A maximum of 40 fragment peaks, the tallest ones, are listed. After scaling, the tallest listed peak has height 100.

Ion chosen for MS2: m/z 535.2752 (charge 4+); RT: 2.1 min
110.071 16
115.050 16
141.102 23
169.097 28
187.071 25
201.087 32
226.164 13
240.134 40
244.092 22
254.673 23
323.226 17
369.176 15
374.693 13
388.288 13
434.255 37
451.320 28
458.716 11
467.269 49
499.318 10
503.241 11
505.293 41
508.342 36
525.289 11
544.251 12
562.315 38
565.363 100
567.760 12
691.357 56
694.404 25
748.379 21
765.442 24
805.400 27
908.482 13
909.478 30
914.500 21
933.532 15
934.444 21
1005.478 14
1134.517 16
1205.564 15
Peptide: [+304.2071]-EAGEGGEAEAPAAEGGK[+304.2071] [0.99]
Mods: a TMTpro tag on the N-terminus and a TMTpro tag on K17
Chemical formula: C77[13C]14H146N20[15N]4O34
Theoretical neutral mass: 2137.0784 Da
Mass error: -3.1 ppm
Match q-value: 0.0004
Protein match: Myristoylated alanine-rich C-kinase substrate (MARCKS, P29966)
Protein positions: 177-193
Taxon: Homo sapiens
Measured neutral mass: 2137.072 Da
Order not shown by the fragments: P11-A12
Ion assignments: y3 565.363; b4 691.357; y7++ 467.269; b2 505.293; internal APA 240.134; b3 562.315; b1 434.255; y2 508.342; internal EA 201.087; internal AP 169.097; y1 451.320; b6 805.400; internal GE 187.071; y4 694.404; y5 765.442; internal AP-CO 141.102; y2++ 254.673; internal GEG 244.092; b7 934.444; b5 748.379; b9 1134.517; internal GG 115.050; internal AEAP 369.176; y7 933.532; b10 1205.564; b8 1005.478; y1++ 226.164

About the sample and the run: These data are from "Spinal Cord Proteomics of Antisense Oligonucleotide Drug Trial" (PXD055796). The material is from Homo sapiens. Recorded for this sample: run type: fraction series; material: spinal cord tissue; extract: high-pH reversed-phase peptide fraction; fraction: 23. Protease: trypsin. Measured on Orbitrap Astral (HCD).